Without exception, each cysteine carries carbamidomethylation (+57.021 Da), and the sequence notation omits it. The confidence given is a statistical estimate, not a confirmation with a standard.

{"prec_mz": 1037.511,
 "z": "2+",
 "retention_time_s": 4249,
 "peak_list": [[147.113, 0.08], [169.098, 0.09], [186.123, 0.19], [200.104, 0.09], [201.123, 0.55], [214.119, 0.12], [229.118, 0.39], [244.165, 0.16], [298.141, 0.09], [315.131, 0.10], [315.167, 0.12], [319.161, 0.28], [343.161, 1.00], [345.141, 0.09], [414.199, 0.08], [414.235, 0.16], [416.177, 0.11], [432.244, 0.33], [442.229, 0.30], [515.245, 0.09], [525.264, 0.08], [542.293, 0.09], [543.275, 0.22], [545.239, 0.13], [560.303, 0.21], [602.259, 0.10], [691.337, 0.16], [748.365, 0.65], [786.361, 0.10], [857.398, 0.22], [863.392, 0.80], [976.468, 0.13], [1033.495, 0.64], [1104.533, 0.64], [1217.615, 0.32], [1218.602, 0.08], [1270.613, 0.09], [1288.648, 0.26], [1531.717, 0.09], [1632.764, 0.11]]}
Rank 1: DINVTDQAIAGLN[Deamidated]GMQLGDK
ID confidence: 0.99
Modifications: deamidation on N13
Molecular formula: C86H144N24O33S
Explained intensity: 89%
Species: Homo sapiens
Neutral mass: 2073.007 Da
Order not shown by the fragments: D1-I2, D6-Q7, G18-D19
Matched peaks: y1 147.113, int NV-CO 186.123, int QA 200.104, a2 201.123, int NV 214.119, b2 229.118, int DQA 315.131, a3 315.167, y3 319.161, b3 343.161, int TDQ 345.141, int QLGD 414.199, y4-H2O 414.235, int TDQA 416.177, y4 432.244, b4 442.229, b5-H2O 525.264, y5-H2O 542.293, b5 543.275, y5 560.303, y6 691.337, y7 748.365, b7 786.361, b8 857.398, y8 863.392, y9 976.468, y10 1033.495, y11 1104.533, y12 1217.615, y13 1288.648

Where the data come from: Source organism: Homo sapiens. Recorded for this sample: clinical group: histologically normal; time: adult; material: B cells; extract: basic reversed-phase peptide fractionation; method: basic reversed-phase fractionation, LTQ Orbitrap Elite; fraction: 07. Peptide fragmentation: HCD.